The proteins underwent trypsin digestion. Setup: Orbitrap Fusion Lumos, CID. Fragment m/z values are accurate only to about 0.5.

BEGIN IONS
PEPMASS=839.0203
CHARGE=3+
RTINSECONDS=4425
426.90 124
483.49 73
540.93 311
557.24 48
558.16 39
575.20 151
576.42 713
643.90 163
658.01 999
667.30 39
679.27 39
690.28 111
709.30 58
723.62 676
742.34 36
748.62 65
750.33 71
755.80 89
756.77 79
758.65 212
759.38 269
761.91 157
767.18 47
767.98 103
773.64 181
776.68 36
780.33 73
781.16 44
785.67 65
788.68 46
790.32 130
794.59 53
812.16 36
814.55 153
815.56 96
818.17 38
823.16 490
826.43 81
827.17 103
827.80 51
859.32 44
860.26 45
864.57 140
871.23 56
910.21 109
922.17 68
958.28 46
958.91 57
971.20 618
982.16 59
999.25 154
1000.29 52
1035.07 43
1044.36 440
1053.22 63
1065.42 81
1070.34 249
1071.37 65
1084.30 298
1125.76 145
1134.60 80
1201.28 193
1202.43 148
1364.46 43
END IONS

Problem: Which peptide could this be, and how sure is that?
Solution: (tmt)-GHLDAELDAYMAQT(ph)DPETND
ID confidence: 0.99

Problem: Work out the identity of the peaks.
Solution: 575.20 y5, 690.28 y6, 871.23 y7, 999.25 y8, 1070.34 y9, 1201.28 y10, 1364.46 y11, 426.90 b6(2+), 540.93 b8(2+), 576.42 b9(2+), 658.01 b10(2+), 723.62 b11(2+), 758.65 b12(2+), 823.16 b13(2+), 971.20 b15(2+), 1084.30 b17(2+), 1134.60 b18(2+), 557.24 y5-H2O, 864.57 b14-H3PO4(2+), 922.17 b15-H3PO4(2+), 1035.07 b17-H3PO4(2+), 1000.29 y8 13C, 1071.37 y9 13C, 1202.43 y10 13C

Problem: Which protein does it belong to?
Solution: Chromatin target of PRMT1 protein (CHTOP, Q9Y3Y2), residues 229 to 248.